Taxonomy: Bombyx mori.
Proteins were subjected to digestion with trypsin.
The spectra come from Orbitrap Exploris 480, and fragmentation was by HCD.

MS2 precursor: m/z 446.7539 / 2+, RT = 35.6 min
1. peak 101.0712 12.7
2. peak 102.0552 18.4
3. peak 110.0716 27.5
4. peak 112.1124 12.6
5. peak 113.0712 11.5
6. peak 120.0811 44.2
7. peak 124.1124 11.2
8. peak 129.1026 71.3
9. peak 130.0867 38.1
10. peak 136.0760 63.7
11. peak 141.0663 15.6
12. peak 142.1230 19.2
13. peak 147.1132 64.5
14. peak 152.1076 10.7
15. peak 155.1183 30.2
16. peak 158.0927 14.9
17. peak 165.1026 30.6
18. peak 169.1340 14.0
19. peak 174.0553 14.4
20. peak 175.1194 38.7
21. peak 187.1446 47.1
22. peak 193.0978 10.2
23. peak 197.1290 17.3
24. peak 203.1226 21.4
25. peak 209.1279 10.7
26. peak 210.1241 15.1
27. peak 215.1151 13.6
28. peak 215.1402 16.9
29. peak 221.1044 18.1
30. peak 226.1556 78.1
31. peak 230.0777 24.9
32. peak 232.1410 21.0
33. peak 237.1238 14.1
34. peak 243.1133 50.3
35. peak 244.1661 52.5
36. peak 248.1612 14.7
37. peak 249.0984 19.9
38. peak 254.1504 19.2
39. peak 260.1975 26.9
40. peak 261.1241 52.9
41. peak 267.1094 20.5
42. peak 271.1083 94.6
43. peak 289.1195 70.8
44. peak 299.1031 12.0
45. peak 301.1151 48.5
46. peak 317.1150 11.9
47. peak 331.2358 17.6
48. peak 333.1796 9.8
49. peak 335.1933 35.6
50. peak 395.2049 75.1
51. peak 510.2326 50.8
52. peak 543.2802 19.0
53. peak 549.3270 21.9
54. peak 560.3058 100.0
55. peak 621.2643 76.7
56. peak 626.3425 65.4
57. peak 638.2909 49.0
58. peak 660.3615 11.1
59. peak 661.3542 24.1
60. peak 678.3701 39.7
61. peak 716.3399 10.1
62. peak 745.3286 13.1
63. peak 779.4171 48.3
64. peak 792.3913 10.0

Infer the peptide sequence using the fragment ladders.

The neutral mass is 891.493 Da for the 2+ precursor at m/z 446.7539.

For the y series, read from the C-terminus and start from water plus a proton (19.018):
y1 147.1132: +128.0954 = K
y2 248.1612: +101.0480 = T
y3 335.1933: +87.0321 = S
y5 549.3270: +214.1337 = possibly L/I + T (order not shown)
y6 678.3701: +129.0431 = E
y7 779.4171: +101.0470 = T
Remaining mass between the last y ion and MH+: 113.08 = L/I

What the steps support is LTE<214.1337>STK; they leave the rest open. L is written for L/I.

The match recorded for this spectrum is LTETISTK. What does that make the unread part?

- TI: calculated 214.132, observed 214.1337
Whole peptide: calculated 891.491 Da, measured 891.493.

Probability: 0.99
Fragment annotation: 147.1132 y1; 248.1612 y2; 335.1933 y3; 549.3270 y5; 678.3701 y6; 779.4171 y7; 215.1402 b2; 129.1026 y1-H2O; 130.0867 y1-NH3; 660.3615 y6-H2O; 197.1290 b2-H2O; 187.1446 a2; 102.0552 imm(E)